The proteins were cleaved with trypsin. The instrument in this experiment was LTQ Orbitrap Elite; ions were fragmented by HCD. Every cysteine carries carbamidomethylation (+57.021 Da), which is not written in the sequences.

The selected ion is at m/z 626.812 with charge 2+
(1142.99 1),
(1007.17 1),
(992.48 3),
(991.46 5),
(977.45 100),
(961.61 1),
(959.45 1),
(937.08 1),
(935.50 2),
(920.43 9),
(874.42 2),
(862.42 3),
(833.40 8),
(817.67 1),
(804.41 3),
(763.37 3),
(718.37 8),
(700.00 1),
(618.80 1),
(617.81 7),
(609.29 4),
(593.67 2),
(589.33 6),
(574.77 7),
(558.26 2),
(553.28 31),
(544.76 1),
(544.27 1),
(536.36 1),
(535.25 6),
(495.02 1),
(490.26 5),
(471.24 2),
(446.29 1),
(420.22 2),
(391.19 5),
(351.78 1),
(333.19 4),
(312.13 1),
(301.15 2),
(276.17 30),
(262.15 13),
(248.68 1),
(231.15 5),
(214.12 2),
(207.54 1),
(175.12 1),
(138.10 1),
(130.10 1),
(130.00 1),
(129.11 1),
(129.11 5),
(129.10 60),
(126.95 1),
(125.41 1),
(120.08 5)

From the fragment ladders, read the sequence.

The precursor ion at m/z 626.812 carries charge 2+, so its neutral mass is 1251.609 Da.

y series, reading in from the C-terminus, initial value water plus a proton (19.018):
y1 175.12: +156.10 = R
y2 262.15: +87.03 = S
y3 391.19: +129.04 = E
y4 490.26: +99.07 = V
y5 589.33: +99.07 = V
y6 718.37: +129.04 = E
y7 833.40: +115.03 = D
y8 920.43: +87.03 = S
y9 977.45: +57.02 = G
Subtracting the last y ion from MH+: 275.17 = a gap, perhaps F + K

b series read N-terminus first; origin at a proton (1.007):
b2 276.17: +275.16 = a gap, perhaps F + K
b3 333.19: +57.02 = G
b4 420.22: +87.03 = S
b5 535.25: +115.03 = D
b7 763.37: +228.12 = a gap, perhaps D + L/I, or E + V
b8 862.42: +99.05 = V
b9 991.46: +129.04 = E
Delta (MH+ - H2O - last b): 243.15 = a gap, perhaps R + S

So far the sequence reads [275.16 Da]GSDEVVESR, with masses in place of the unread parts.

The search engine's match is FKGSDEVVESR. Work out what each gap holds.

275.16 = FK (calculated 275.163)
The peptide's calculated mass is 1251.610 Da.

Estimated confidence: near certain
Peak labels: 120.08 (imm F); 129.11 (imm R); 175.12 (y(1)); 262.15 (y(2)); 276.17 (b(2)); 333.19 (b(3)); 391.19 (y(3)); 420.22 (b(4)); 490.26 (y(4)); 535.25 (b(5)); 544.27 (y(10)-H2O^2); 544.76 (y(10)-NH3^2); 553.28 (y(10)^2); 589.33 (y(5)); 617.81 (precursor-H2O^2); 718.37 (y(6)); 763.37 (b(7)); 833.40 (y(7)); 862.42 (b(8)); 920.43 (y(8)); 959.45 (y(9)-H2O); 977.45 (y(9)); 991.46 (b(9))